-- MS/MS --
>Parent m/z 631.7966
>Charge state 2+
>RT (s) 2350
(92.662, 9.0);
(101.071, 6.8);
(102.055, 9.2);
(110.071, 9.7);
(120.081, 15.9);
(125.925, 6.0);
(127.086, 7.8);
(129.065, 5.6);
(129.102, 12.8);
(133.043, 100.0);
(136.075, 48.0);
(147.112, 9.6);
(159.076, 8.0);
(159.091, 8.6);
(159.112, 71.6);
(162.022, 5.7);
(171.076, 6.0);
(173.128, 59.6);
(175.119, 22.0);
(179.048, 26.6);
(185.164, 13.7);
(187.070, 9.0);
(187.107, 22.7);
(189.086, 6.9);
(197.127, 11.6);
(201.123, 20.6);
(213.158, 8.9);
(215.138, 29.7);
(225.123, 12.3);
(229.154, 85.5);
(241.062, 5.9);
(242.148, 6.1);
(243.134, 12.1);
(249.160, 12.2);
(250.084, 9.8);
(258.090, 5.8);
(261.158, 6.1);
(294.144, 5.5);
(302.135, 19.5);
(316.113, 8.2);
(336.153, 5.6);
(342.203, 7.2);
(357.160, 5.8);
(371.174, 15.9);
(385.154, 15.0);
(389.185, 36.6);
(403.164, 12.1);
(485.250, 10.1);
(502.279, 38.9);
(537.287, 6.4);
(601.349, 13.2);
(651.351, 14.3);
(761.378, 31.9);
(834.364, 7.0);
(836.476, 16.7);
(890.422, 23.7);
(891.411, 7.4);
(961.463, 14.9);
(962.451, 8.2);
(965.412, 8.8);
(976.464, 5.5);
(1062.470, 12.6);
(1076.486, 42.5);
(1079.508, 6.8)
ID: SVDAEC(cam)VPMVR
Conf.: 99%
Modifications: carbamidomethylation on C6
Chemical formula: C51H87N15O18S2
Precursor error: -0.7 ppm
Matched intensity: 39%
Backbone bonds with an ion: 7 of 10
Source protein: Galectin-3-binding protein (LGALS3BP, Q08380)
Species: Homo sapiens
Neutral mass: 1261.579 Da
Specificity: one end was not made by the enzyme
Order not shown by the fragments: S1-V2, P8-V10
Annotation:
- imm(E), 102.06
- imm(C(cam)), 133.04
- a2, 159.11
- y1, 175.12
- b2, 187.11
- b3, 302.14
- int DAE, 316.11
- int C(cam)VP, 357.16
- y4-17, 485.25
- y4, 502.28
- y5, 601.35
- y6, 761.38
- y7, 890.42
- y8, 961.46
- y9, 1076.49

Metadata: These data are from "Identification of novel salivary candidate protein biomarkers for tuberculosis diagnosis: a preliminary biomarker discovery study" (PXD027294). The sample derives from Homo sapiens. Experimental condition: material: saliva. The digesting enzyme was trypsin. Instrument: Q Exactive; fragmentation: HCD.